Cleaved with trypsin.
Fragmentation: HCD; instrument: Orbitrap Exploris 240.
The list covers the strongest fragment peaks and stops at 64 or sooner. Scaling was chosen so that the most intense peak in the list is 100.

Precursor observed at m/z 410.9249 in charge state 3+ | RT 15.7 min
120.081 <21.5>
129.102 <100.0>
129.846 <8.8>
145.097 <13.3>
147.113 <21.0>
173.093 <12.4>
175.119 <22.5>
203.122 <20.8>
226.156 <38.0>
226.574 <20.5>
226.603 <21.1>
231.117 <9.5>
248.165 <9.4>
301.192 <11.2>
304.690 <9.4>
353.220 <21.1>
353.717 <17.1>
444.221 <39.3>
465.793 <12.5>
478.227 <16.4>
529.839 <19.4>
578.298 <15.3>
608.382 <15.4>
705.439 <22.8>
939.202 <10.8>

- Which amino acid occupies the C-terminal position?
  Lysine (K)

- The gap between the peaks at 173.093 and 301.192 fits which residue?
  The difference is 128.099, which corresponds to lysine (K), residue mass 128.095.

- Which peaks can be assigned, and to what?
  129.102 y1-H2O, 145.097 a2, 147.113 y1, 173.093 b2, 226.156 y2-H2O, 301.192 b3, 304.690 y6++, 353.220 y7++, 465.793 b9++, 529.839 y10++, 608.382 y6, 705.439 y7

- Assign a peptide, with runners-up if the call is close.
  1) ATKPKPPPIGPK | very strong

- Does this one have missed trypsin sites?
  No missed cleavages.

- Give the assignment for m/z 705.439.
  For m/z 705.439, the assignment is y7: the last 7 residues (PPPIGPK), charge 1+.